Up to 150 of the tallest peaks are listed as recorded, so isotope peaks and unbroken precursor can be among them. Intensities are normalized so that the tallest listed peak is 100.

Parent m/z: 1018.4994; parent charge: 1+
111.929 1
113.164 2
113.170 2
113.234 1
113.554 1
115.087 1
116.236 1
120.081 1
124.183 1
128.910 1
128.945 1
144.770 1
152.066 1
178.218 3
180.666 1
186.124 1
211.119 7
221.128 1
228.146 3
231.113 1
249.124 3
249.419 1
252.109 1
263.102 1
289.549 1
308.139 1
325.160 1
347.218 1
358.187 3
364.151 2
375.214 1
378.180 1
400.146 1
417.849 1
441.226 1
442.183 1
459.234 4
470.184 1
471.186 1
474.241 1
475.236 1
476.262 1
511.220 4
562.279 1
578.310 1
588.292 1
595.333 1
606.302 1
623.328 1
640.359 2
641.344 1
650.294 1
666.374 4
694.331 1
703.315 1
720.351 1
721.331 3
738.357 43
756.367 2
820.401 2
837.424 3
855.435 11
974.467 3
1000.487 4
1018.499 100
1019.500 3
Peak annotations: 228.146 b(2) +AR, 375.214 b(3) +F, 476.262 b(4) +T, 623.328 b(5) +F, 738.357 b(6) +D, 837.424 b(7) +V, 459.234 b(4)-NH3, 606.302 b(5)-NH3, 720.351 b(6)-H2O, 721.331 b(6)-NH3, 820.401 b(7)-NH3, 347.218 a(3), 595.333 a(5), 1000.487 parent-H2O, 1018.499 parent, 221.128 internal-FT-CO, 231.113 internal-FT-H2O, 249.124 internal-FT, 263.102 internal-FD, 364.151 internal-TFD, 511.220 internal-FTFD, 120.081 Imm-F, 1019.500 parent iso1
Sequences that fit: {"ARFTFDVY": "99%"}
Precursor error: +0.1 ppm
Matched intensity: 73%
Bonds covered: 6 of 7
Taxon: Homo sapiens
Precursor neutral mass: 1017.492 Da
Stretches of unproven order: A1-R2

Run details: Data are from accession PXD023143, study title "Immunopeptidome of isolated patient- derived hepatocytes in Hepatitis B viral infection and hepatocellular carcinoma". Source organism: Homo sapiens. Sample conditions: extract: HLA-I bound peptides (immunoprecipitation). Proteolytic digestion was not part of the sample preparation. Spectra from Orbitrap Fusion Lumos, fragmentation method HCD.